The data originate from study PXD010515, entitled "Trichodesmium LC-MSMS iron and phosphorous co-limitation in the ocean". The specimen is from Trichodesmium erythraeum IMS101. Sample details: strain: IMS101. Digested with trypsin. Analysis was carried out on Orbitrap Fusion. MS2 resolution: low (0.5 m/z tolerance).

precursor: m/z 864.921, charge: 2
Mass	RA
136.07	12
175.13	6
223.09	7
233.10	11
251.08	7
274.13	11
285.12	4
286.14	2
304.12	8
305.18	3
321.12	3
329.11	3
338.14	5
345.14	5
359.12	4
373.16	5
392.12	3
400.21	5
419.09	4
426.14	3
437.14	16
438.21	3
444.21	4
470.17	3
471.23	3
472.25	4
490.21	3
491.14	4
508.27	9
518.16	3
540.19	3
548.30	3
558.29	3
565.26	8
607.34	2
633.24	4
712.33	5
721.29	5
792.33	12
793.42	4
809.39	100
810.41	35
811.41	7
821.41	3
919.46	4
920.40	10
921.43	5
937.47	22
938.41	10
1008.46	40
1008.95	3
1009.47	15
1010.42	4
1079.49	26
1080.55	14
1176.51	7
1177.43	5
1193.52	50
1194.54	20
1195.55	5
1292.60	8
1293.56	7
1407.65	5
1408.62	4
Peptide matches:
1) YSADVNAAQPFGGIYR - 0.99
Modifications: none; Elemental formula: C78H113N21O24; Calculated mass: 1727.8267 Da; Intensity explained: 81%; Backbone bonds with an ion: 13 of 15; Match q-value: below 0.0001; Protein's organism: Trichodesmium erythraeum; Neutral mass: 1727.827 Da; Order not fixed by the main ion series: Y1-S2, G13-I14
Fragment matches:
175.13	y1 +R
338.14	y2 +Y
508.27	y4 +GI
565.26	y5 +G
712.33	y6 +F
809.39	y7 +P
937.47	y8 +Q
1008.46	y9 +A
1079.49	y10 +A
540.19	y10^2+
1193.52	y11 +N
1292.60	y12 +V
1407.65	y13 +D
251.08	b2 +YS
437.14	b4 +AD
721.29	b7 +VNA
792.33	b8 +A
920.40	b9 +Q
321.12	y2-NH3
490.21	y4-H2O
491.14	y4-NH3
548.30	y5-NH3
919.46	y8-H2O
1176.51	y11-NH3
233.10	b2-H2O
304.12	b3-H2O
419.09	b4-H2O
518.16	b5-H2O
633.24	b6-NH3
223.09	a2
438.21	b4 13C
793.42	b8 13C
810.41	y7 13C
921.43	b9 13C
938.41	y8 13C
1080.55	y10 13C
1177.43	y11-NH3 13C
1194.54	y11 13C
1293.56	y12 13C
1408.62	y13 13C